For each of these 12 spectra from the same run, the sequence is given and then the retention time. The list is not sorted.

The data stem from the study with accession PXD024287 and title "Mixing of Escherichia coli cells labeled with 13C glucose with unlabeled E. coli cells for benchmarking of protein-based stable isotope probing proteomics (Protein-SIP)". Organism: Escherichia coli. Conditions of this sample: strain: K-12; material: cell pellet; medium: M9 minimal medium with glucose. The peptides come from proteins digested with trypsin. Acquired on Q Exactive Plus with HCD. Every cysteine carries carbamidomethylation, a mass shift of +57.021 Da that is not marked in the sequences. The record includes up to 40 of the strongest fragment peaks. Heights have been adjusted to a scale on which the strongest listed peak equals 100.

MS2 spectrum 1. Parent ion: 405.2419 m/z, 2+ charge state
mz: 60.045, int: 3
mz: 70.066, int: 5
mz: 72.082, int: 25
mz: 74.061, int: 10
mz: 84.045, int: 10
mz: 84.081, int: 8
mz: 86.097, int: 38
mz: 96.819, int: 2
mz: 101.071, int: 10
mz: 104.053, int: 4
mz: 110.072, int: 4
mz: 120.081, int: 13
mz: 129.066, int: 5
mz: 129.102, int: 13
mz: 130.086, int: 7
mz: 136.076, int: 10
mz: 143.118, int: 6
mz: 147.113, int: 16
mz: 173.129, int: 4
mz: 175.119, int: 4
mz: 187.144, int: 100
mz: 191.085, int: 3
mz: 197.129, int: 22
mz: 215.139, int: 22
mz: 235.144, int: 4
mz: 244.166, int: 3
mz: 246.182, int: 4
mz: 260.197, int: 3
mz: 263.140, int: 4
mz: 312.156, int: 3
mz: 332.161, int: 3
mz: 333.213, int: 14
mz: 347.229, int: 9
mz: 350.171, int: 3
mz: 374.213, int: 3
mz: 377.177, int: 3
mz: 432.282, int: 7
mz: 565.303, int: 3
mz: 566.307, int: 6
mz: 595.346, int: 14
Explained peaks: 147.113 = y1, 246.182 = y2, 333.213 = y3, 432.282 = y4, 595.346 = y5, 215.139 = b2, 129.102 = y1-H2O, 130.086 = y1-NH3, 197.129 = b2-H2O, 74.061 = a1, 187.144 = a2, 235.144 = internal YV-CO, 263.140 = internal YV, 332.161 = internal YVS-H2O, 350.171 = internal YVS, 60.045 = immonium S, 72.082 = immonium V, 84.081 = immonium K-NH3, 86.097 = immonium L/I, 136.076 = immonium Y
Candidate peptides:
  TLYVSVK [near certain]
Elution time: 54.0 minutes

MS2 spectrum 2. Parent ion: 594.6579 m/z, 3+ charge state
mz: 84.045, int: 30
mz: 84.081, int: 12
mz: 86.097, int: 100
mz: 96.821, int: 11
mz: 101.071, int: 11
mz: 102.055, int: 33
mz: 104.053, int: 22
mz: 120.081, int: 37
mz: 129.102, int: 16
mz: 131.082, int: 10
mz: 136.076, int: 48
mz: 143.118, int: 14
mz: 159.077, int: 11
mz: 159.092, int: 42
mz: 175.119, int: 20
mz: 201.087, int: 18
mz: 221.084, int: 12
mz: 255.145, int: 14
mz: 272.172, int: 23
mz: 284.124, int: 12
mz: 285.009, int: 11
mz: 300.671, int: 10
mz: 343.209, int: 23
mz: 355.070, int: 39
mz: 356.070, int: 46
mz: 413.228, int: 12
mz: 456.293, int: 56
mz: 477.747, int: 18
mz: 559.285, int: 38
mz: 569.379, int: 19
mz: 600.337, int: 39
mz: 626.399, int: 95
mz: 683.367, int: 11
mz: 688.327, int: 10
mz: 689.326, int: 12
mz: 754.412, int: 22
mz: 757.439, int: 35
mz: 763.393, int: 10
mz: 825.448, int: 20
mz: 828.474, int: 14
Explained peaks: 175.119 = y1, 272.172 = y2, 343.209 = y3, 456.293 = y4, 569.379 = y5, 626.399 = y6, 757.439 = y7, 828.474 = y8, 159.077 = b2, 683.367 = b7, 754.412 = b8, 825.448 = b9, 413.228 = b9++, 477.747 = b10++, 255.145 = y2-NH3, 131.082 = a2, 201.087 = internal AE, 84.045 = immonium E-H2O, 84.081 = immonium K-NH3, 86.097 = immonium L/I, 102.055 = immonium E, 104.053 = immonium M
Candidate peptides:
  SADKAPLAAEAMGIIAPR [near certain]
Elution time: 82.2 minutes

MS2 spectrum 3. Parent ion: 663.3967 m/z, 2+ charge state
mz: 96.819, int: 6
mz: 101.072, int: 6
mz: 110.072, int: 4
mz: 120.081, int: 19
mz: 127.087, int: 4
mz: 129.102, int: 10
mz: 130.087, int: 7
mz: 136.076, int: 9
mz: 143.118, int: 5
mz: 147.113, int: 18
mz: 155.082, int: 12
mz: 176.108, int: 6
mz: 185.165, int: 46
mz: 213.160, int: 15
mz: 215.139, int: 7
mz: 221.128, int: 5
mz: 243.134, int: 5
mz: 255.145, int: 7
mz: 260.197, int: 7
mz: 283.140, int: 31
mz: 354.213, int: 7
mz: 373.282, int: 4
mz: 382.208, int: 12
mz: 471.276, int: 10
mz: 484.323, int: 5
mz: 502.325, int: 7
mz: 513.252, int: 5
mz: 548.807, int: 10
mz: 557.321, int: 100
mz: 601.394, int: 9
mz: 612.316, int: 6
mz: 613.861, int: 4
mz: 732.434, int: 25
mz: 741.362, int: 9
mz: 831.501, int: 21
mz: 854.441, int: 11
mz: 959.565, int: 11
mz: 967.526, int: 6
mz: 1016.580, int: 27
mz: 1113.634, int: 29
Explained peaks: 147.113 = y1, 260.197 = y2, 373.282 = y3, 502.325 = y4, 601.394 = y5, 732.434 = y6, 831.501 = y7, 959.565 = y8, 1016.580 = y9, 1113.634 = y10, 557.321 = y10++, 613.861 = y11++, 213.160 = b2, 129.102 = y1-H2O, 130.087 = y1-NH3, 471.276 = y8-H2O++, 548.807 = y10-NH3++, 185.165 = a2, 127.087 = internal PG-CO, 155.082 = internal PG, 215.139 = internal EL-CO, 243.134 = internal EL, 283.140 = internal PGQ, 382.208 = internal PGQV, 513.252 = internal PGQVM, 612.316 = internal PGQVMV, 101.072 = immonium Q
Candidate peptides:
  VLPGQVMVELIK [near certain]
Elution time: 96.4 minutes

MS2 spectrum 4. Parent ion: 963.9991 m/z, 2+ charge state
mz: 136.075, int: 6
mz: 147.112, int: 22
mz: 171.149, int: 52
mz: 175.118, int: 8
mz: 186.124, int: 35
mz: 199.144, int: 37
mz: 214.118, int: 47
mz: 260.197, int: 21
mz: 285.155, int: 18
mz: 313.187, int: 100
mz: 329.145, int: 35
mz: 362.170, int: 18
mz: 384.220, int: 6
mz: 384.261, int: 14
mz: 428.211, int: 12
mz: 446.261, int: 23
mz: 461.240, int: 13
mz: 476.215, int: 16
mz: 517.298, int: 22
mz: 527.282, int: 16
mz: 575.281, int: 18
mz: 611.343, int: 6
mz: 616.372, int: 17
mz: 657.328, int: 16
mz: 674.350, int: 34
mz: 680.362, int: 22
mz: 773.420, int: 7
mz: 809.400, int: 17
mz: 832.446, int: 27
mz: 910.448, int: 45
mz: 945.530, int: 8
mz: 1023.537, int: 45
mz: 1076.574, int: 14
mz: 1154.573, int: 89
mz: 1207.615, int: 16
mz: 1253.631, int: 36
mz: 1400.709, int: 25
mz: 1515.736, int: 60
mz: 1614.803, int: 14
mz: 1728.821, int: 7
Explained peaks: 147.112 = y1, 260.197 = y2, 446.261 = y4, 517.298 = y5, 680.362 = y6, 809.400 = y7, 910.448 = y8, 1023.537 = y9, 1154.573 = y10, 1253.631 = y11, 1400.709 = y12, 1515.736 = y13, 1614.803 = y14, 199.144 = b2, 313.187 = b3, 527.282 = b5, 674.350 = b6, 773.420 = b7, 657.328 = b6-NH3, 171.149 = a2, 186.124 = internal VN-CO, 214.118 = internal VN, 329.145 = internal NVD, 362.170 = internal VDF, 428.211 = internal VNVD, 461.240 = internal VDFV, 476.215 = internal NVDF, 136.075 = immonium Y
Candidate peptides:
  VVNVDFVMLTEYAADIK [near certain]
Elution time: 115.0 minutes

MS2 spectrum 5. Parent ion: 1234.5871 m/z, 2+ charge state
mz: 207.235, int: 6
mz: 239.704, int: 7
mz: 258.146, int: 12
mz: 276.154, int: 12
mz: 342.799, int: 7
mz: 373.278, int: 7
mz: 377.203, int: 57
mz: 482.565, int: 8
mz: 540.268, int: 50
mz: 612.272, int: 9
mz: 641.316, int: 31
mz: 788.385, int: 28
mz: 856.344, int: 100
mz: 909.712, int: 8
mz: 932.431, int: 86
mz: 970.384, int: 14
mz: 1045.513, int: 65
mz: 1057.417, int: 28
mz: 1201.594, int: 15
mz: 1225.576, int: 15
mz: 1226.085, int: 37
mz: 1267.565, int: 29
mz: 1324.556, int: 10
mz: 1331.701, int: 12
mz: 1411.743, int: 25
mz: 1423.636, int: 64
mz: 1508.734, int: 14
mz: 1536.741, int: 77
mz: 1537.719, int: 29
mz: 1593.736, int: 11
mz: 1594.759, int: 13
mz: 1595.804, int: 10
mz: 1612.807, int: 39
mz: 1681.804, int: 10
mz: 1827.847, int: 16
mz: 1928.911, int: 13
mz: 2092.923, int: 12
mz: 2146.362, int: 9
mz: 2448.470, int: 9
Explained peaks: 276.154 = y2, 377.203 = y3, 540.268 = y4, 641.316 = y5, 788.385 = y6, 932.431 = y8, 1045.513 = y9, 1201.594 = y11, 1411.743 = y13, 1612.807 = y15, 612.272 = b4, 856.344 = b6, 970.384 = b7, 1057.417 = b8, 1267.565 = b10, 1324.556 = b11, 1423.636 = b12, 1536.741 = b13, 1593.736 = b14, 1827.847 = b16, 1928.911 = b17, 258.146 = y2-H2O, 1595.804 = y15-NH3, 1508.734 = a13, 1225.576 = prec-H2O++, 1226.085 = prec-NH3++
Candidate peptides:
  YRYEEDNSPLGVIGSFTYTEK [near certain]
Elution time: 91.3 minutes

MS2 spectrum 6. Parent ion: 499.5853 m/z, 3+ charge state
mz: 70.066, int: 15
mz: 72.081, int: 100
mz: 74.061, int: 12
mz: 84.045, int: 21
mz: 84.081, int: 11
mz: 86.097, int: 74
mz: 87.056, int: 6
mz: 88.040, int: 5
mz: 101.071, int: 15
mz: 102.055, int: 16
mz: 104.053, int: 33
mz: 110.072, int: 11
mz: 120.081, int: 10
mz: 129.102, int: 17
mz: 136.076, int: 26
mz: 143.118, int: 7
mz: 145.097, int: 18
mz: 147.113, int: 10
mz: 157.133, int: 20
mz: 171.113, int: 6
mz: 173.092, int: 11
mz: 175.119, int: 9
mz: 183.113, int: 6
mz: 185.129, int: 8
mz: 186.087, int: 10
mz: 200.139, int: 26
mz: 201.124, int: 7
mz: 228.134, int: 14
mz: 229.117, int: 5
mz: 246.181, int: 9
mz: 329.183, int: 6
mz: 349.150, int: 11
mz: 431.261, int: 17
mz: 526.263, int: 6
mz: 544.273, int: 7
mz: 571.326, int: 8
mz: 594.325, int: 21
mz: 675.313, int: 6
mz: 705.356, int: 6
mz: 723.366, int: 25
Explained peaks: 147.113 = y1, 74.061 = y1++, 246.181 = y2, 431.261 = y4, 594.325 = y5, 723.366 = y6, 228.134 = b2, 329.183 = b3, 544.273 = b5, 675.313 = b6, 129.102 = y1-H2O, 705.356 = y6-H2O, 526.263 = b5-H2O, 87.056 = a1, 200.139 = a2, 186.087 = internal GQ, 201.124 = internal VE-CO, 229.117 = internal VE, 349.150 = internal YGQ, 72.081 = immonium V, 84.045 = immonium E-H2O, 84.081 = immonium K-NH3, 86.097 = immonium L/I, 101.071 = immonium Q, 102.055 = immonium E, 104.053 = immonium M, 136.076 = immonium Y
Candidate peptides:
  NLTSQMVEYGQVK [near certain]
Elution time: 67.3 minutes

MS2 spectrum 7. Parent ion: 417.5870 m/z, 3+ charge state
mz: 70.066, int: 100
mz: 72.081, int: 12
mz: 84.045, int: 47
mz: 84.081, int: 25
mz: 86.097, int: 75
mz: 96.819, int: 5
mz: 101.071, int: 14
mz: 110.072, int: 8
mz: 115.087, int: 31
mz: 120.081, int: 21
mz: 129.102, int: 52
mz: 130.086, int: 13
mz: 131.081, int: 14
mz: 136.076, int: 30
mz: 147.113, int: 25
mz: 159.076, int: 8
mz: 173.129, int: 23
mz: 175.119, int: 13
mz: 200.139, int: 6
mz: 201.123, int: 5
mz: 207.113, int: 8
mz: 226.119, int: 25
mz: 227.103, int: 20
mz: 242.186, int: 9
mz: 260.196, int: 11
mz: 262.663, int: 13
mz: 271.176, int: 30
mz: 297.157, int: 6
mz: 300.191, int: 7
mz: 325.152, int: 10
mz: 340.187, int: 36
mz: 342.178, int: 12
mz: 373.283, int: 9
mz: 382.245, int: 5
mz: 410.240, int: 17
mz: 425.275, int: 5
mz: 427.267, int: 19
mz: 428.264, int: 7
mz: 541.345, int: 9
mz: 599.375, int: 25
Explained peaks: 147.113 = y1, 260.196 = y2, 373.283 = y3, 599.375 = y5, 300.191 = y5++, 242.186 = b2, 427.267 = b4, 262.663 = b5++, 129.102 = y1-H2O, 130.086 = y1-NH3, 410.240 = b4-NH3, 340.187 = internal PEL, 70.066 = immonium P, 84.045 = immonium E-H2O, 84.081 = immonium K-NH3, 86.097 = immonium L/I, 101.071 = immonium Q
Candidate peptides:
  LKANPQPELLK [near certain]
Elution time: 47.4 minutes

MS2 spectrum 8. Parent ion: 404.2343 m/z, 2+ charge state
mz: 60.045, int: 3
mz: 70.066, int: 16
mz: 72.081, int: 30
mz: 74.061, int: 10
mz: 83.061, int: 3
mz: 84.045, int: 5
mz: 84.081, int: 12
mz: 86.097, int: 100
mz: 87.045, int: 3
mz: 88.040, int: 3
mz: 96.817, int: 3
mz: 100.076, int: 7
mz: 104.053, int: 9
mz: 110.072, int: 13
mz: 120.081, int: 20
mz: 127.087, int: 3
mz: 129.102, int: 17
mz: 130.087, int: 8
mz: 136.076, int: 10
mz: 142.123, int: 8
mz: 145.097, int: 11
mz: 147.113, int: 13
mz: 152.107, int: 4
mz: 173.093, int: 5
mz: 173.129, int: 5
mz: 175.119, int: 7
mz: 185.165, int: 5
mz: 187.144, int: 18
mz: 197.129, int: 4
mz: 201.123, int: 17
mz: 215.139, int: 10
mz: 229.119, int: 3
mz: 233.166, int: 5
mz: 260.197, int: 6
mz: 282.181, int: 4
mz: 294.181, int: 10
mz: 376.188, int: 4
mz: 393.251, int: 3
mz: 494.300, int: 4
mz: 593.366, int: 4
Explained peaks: 147.113 = y1, 260.197 = y2, 173.093 = b2, 129.102 = y1-H2O, 130.087 = y1-NH3, 145.097 = a2, 376.188 = internal DLF, 74.061 = immonium T, 84.081 = immonium K-NH3, 86.097 = immonium L/I, 88.040 = immonium D, 120.081 = immonium F
Candidate peptides:
  ATDLFLK [very likely]
Elution time: 65.5 minutes

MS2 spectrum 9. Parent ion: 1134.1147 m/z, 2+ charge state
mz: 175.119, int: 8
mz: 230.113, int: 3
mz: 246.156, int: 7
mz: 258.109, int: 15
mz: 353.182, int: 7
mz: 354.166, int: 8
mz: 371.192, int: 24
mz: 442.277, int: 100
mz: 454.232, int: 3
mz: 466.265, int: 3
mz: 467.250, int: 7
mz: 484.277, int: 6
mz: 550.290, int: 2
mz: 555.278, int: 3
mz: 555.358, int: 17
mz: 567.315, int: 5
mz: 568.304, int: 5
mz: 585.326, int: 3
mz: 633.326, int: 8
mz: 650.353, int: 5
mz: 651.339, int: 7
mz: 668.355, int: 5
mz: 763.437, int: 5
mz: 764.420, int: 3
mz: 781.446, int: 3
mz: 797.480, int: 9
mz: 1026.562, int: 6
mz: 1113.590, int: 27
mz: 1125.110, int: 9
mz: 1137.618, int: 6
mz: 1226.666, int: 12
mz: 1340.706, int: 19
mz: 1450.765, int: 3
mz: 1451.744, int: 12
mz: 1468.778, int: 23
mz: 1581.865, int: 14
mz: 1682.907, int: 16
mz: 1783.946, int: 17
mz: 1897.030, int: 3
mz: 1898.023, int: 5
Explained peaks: 175.119 = y1, 246.156 = y2, 442.277 = y4, 555.358 = y5, 797.480 = y7, 1026.562 = y9, 1113.590 = y10, 1226.666 = y11, 1340.706 = y12, 1468.778 = y13, 1581.865 = y14, 1682.907 = y15, 1783.946 = y16, 1897.030 = y17, 258.109 = b2, 371.192 = b3, 484.277 = b4, 585.326 = b5, 1450.765 = y13-H2O, 1451.744 = y13-NH3, 353.182 = b3-H2O, 354.166 = b3-NH3, 466.265 = b4-H2O, 467.250 = b4-NH3, 567.315 = b5-H2O, 568.304 = b5-NH3, 668.355 = b6-H2O, 781.446 = b7-H2O, 1137.618 = b10-NH3, 230.113 = a2, 1125.110 = prec-H2O++, 1898.023 = y17 13C
Candidate peptides:
  QELLTTLQNLSNDELLPVAR [near certain]
Elution time: 112.3 minutes

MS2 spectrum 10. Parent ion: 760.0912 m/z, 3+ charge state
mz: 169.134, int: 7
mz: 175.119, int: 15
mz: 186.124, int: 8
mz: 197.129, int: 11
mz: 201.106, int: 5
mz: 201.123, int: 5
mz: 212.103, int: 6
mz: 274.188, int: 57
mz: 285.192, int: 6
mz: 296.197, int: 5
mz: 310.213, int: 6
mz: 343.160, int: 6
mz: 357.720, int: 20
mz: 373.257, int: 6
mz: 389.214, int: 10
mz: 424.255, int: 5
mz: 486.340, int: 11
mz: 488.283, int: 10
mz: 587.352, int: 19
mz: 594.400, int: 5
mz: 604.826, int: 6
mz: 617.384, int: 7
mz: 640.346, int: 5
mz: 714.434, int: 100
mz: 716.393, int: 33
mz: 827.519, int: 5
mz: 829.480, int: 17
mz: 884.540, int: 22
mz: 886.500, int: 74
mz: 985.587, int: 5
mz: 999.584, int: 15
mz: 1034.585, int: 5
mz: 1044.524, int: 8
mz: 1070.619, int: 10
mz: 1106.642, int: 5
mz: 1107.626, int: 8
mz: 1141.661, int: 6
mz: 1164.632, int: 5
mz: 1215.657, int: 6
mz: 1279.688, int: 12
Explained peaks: 175.119 = y1, 274.188 = y2, 389.214 = y3, 488.283 = y4, 587.352 = y5, 716.393 = y6, 829.480 = y7, 886.500 = y8, 999.584 = y9, 1070.619 = y10, 1141.661 = y11, 186.124 = b2, 285.192 = b3, 594.400 = b6, 604.826 = b12++, 1279.688 = b13, 640.346 = b13++, 169.134 = internal VP-CO, 197.129 = internal VP, 212.103 = internal NP, 296.197 = internal VPV, 310.213 = internal PVI, 424.255 = internal PVIN
Candidate peptides:
  GKVPVINPNSMAALGIEVVDVR [near certain]
Apparently also in the isolation window: ASTTMDVQSAADDTGLPMLVVR (3+), giving 373.257 = y3, 486.340 = y4, 617.384 = y5, 714.434 = y6, 827.519 = y7, 884.540 = y8, 985.587 = y9
Elution time: 98.2 minutes

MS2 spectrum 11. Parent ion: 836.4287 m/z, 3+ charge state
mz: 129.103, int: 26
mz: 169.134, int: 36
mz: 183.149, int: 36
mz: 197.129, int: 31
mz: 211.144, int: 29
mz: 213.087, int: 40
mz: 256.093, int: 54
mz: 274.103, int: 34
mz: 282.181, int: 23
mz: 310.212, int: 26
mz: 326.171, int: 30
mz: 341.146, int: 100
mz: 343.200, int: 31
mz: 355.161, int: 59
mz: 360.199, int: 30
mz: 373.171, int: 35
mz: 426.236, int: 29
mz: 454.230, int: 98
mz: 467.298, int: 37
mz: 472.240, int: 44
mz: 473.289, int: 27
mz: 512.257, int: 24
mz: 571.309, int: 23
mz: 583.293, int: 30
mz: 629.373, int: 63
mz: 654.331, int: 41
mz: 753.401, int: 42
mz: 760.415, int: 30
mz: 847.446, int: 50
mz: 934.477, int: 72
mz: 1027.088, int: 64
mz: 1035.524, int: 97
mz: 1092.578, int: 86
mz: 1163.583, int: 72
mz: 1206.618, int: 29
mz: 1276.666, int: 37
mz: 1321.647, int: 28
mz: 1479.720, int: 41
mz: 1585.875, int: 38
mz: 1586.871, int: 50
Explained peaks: 512.257 = y4, 583.293 = y5, 654.331 = y6, 753.401 = y7, 1092.578 = y10, 1206.618 = y11, 1321.647 = y12, 1479.720 = y14, 274.103 = b3, 373.171 = b4, 472.240 = b5, 571.309 = b6, 256.093 = b3-H2O, 355.161 = b4-H2O, 454.230 = b5-H2O, 341.146 = internal NPE, 343.200 = internal AISA
Candidate peptides:
  DASVVVVSSAISADNPEIVAAHEAR [near certain]
Apparently also in the isolation window: LPDQPLAGKPVLIQTSSMGVIGGAR (3+), giving 211.144 = b2, 326.171 = b3, 360.199 = y4, 629.373 = y7, 760.415 = y8, 847.446 = y9, 934.477 = y10, 1035.524 = y11, 1163.583 = y12, 1276.666 = y13, 1585.875 = y16
Elution time: 84.4 minutes

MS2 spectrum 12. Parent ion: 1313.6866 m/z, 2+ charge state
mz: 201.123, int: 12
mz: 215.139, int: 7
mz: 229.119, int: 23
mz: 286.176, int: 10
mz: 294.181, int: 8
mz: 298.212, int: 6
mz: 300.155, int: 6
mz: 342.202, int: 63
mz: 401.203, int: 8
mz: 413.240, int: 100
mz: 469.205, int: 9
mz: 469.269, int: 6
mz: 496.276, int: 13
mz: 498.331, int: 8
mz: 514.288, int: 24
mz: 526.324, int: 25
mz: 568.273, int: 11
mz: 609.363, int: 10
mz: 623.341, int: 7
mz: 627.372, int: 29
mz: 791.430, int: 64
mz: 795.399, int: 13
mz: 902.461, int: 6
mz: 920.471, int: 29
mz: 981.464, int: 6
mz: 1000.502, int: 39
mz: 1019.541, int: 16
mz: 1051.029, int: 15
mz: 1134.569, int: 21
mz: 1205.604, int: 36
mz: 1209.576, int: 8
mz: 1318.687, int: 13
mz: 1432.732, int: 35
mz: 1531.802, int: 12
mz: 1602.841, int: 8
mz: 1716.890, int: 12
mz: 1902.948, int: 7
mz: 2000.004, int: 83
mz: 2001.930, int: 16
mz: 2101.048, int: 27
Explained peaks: 294.181 = y2, 623.341 = y5, 791.430 = y7, 920.471 = y8, 1019.541 = y9, 1134.569 = y10, 1205.604 = y11, 1318.687 = y12, 1432.732 = y13, 1531.802 = y14, 1602.841 = y15, 1716.890 = y16, 1902.948 = y18, 2000.004 = y19, 1000.502 = y19++, 2101.048 = y20, 1051.029 = y20++, 229.119 = b2, 342.202 = b3, 413.240 = b4, 526.324 = b5, 627.372 = b6, 902.461 = y8-H2O, 609.363 = b6-H2O, 201.123 = a2, 498.331 = a5, 215.139 = internal IT, 286.176 = internal AIT, 298.212 = internal LLA, 300.155 = internal IAD, 401.203 = internal ASEL, 469.205 = internal PGENA, 568.273 = internal PGENAV
Candidate peptides:
  DLLAITPGENAVNIADVEPASELFK [near certain]
Elution time: 117.4 minutes